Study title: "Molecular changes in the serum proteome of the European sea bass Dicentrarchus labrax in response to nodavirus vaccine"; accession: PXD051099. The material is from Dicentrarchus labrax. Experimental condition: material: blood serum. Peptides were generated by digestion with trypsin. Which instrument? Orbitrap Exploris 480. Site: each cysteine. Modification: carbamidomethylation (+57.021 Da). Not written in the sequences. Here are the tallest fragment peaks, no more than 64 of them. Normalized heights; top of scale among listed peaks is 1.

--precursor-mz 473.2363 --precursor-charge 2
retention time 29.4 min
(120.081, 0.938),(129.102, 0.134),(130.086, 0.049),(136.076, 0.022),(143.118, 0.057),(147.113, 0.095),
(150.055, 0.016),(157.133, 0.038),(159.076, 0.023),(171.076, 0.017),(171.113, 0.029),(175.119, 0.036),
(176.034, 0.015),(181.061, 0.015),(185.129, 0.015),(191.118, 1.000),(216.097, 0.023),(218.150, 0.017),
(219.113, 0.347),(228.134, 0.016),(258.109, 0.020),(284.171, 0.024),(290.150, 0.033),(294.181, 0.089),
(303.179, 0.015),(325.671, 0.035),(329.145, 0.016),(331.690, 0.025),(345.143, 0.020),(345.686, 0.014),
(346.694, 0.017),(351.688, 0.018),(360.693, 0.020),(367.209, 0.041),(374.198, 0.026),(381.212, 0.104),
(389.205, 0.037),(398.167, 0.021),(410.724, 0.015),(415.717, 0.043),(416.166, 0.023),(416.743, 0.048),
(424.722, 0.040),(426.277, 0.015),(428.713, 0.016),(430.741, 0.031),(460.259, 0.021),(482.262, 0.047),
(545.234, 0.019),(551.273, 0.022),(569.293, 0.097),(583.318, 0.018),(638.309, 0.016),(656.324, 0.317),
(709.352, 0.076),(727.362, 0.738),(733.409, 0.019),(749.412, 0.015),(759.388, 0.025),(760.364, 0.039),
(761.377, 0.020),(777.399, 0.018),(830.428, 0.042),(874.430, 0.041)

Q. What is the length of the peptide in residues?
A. A total of 9 residues.

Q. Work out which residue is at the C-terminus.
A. That is lysine (K).

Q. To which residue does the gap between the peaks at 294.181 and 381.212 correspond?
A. It works out to 87.031, which fits serine (S) (residue mass 87.032).

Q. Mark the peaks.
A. Imm-F (120.08), y_1-18 (129.10), y_1-17 (130.09), y_1 (147.11), int(AS) (159.08), a_2 (191.12), b_2 (219.11), b_3 (290.15), y_2 (294.18), y_3 (381.21), y_8-18^2 (428.71), y_4 (482.26), y_5 (569.29), y_6-18 (638.31), y_6 (656.32), y_7-18 (709.35), y_7 (727.36), y_8 (874.43)

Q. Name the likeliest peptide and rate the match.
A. AFASSTSFK
Est. probability: 99%

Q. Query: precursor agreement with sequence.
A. That is an error of -2.4 ppm, since the calculated m/z is 473.2374.

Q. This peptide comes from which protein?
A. Complement component c3b, tandem duplicate 1 (LOC127354096, A0A8C4GSL5), residues 180 to 188.

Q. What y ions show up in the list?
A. y1, y2, y3, y4, y5, y6, y7 and y8.